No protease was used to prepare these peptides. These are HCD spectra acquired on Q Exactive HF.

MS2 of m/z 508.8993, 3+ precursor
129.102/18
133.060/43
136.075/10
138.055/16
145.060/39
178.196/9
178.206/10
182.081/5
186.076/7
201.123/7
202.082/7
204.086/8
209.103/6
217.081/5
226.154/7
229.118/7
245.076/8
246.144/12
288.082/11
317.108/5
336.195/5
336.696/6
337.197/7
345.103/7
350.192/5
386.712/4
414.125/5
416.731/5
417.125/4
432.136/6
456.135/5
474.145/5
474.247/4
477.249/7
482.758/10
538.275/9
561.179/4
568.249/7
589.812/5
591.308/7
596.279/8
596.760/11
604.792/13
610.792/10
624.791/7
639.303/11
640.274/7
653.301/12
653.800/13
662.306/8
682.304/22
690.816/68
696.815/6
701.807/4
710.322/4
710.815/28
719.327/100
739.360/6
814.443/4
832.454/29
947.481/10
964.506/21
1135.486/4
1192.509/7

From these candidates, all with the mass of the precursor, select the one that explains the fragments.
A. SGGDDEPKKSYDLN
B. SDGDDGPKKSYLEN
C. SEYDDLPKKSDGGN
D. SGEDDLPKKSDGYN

A

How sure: confident, 99%
Fragment assignments: 133.060 [y1]; 136.075 [Y immonium]; 145.060 [b2]; 202.082 [b3]; 217.081 [internal DE-CO]; 226.154 [internal PK]; 229.118 [y2-NH3]; 245.076 [internal DE]; 246.144 [y2]; 288.082 [internal GDD]; 317.108 [b4]; 345.103 [internal GGDD]; 414.125 [b5-H2O]; 417.125 [internal GDDE]; 432.136 [b5]; 474.247 [y8-NH3(2+)]; 482.758 [y8(2+)]; 538.275 [y9-H2O(2+)]; 561.179 [b6]; 596.279 [y10-NH3(2+)]; 604.792 [y10(2+)]; 640.274 [b12(2+)]; 653.301 [y11-H2O(2+)]; 653.800 [y11-H2O(2+) M+1]; 662.306 [y11(2+)]; 682.304 [y12-NH3(2+)]; 690.816 [y12(2+)]; 696.815 [b13(2+)]; 710.322 [y13-H2O(2+)]; 710.815 [y13-NH3(2+)]; 719.327 [y13(2+)]; 739.360 [y6]; 947.481 [y8-NH3]; 964.506 [y8]